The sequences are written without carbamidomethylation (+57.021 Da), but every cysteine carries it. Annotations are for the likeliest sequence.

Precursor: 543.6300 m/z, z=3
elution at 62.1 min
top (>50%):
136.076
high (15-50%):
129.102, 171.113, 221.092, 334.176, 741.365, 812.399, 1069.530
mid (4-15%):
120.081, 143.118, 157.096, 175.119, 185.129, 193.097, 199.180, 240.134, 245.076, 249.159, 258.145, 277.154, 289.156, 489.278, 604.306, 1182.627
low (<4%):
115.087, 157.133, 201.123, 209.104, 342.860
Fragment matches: [(136.08, "Y immonium"), (143.12, "a2"), (157.13, "int. LA-28"), (171.11, "b2"), (175.12, "y1"), (185.13, "int. LA"), (193.10, "int. GY-28"), (201.12, "int. SL"), (209.10, "int. AH"), (221.09, "int. GY"), (240.13, "int. IGS-18"), (249.16, "int. YL-28"), (258.15, "int. IGS"), (277.15, "int. YL"), (334.18, "b3"), (489.28, "y4"), (604.31, "y5"), (741.37, "y6"), (812.40, "y7"), (1069.53, "y10"), (1182.63, "y11")]
First choice: IGYLIGSLAHDSINR
Match confidence: firm
Alternatives: none in contention
PTMs: none | Error: -0.0 ppm | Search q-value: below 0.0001 | Measured neutral mass: 1627.868 Da

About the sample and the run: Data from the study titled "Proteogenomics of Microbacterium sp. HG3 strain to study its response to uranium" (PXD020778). Sample origin: Microbacterium sp. Proteolytic enzyme: trypsin. The instrument in this experiment was Q Exactive HF.